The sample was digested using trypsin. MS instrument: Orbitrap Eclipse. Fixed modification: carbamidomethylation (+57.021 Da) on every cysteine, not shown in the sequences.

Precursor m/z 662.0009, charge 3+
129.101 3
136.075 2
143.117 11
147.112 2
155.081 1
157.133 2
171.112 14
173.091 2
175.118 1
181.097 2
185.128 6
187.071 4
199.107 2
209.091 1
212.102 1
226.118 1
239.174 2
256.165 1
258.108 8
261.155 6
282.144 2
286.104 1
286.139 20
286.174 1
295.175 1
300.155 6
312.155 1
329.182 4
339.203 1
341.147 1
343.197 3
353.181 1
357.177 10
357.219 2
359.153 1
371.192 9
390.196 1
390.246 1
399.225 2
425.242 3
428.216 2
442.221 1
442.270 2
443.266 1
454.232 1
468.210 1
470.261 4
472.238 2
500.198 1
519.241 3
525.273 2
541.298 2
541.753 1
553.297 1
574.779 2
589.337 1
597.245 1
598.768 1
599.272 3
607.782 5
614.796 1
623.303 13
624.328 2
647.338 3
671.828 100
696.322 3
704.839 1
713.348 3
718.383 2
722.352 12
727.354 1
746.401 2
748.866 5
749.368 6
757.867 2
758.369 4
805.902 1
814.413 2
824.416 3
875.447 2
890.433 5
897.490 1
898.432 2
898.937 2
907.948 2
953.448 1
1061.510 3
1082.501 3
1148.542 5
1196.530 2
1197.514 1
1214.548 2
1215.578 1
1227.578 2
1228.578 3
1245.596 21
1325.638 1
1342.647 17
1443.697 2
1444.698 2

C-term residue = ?
K = lysine.

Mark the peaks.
[(147.112, "y1 +K"), (261.155, "y2 +N"), (390.196, "y3 +E"), (519.241, "y4 +E"), (647.338, "y5 +K"), (746.401, "y6 +V"), (875.447, "y7 +E"), (1061.510, "y9 +GE"), (1148.542, "y10 +S"), (574.779, "y10^2"), (1245.596, "y11 +P"), (623.303, "y11^2"), (1342.647, "y12 +P"), (671.828, "y12^2"), (1443.697, "y13 +T"), (722.352, "y13^2"), (757.867, "y14^2 +A"), (814.413, "y15^2 +L"), (171.112, "b2 +VA"), (286.139, "b3 +D"), (357.177, "b4 +A"), (470.261, "b5 +L"), (541.298, "b6 +A"), (129.101, "y1-H2O"), (1227.578, "y11-H2O"), (1228.578, "y11-NH3"), (713.348, "y13-H2O^2"), (748.866, "y14-H2O^2"), (805.902, "y15-NH3^2"), (898.432, "y17-H2O^2"), (898.937, "y17-NH3^2"), (143.117, "a2"), (329.182, "a4"), (155.081, "internal AT-H2O"), (157.133, "internal AL-CO"), (173.091, "internal AT"), (181.097, "internal TP-H2O"), (185.128, "internal AL"), (187.071, "internal AD"), (199.107, "internal TP"), (256.165, "internal ALA"), (258.108, "internal ADA"), (282.144, "internal PPS"), (286.174, "internal LAT"), (300.155, "internal DAL"), (371.192, "internal ADAL"), (468.210, "internal PPSGE"), (500.198, "internal PSGEE"), (749.368, "y14-H2O^2 isotope"), (758.369, "y14^2 isotope"), (1444.698, "y13 isotope")]

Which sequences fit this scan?
VADALATPPSGEEVKEENK
Confidence in the match: 99%
Other possibilities: none
Apparently also in the isolation window: NPGIM[+15.9949]VGM[+15.9949]EEKDCYVGDEAQSKR [z=4] - y1 175.118, b2 212.102, y3 390.246, y5 589.337, y6 718.383, y8 890.433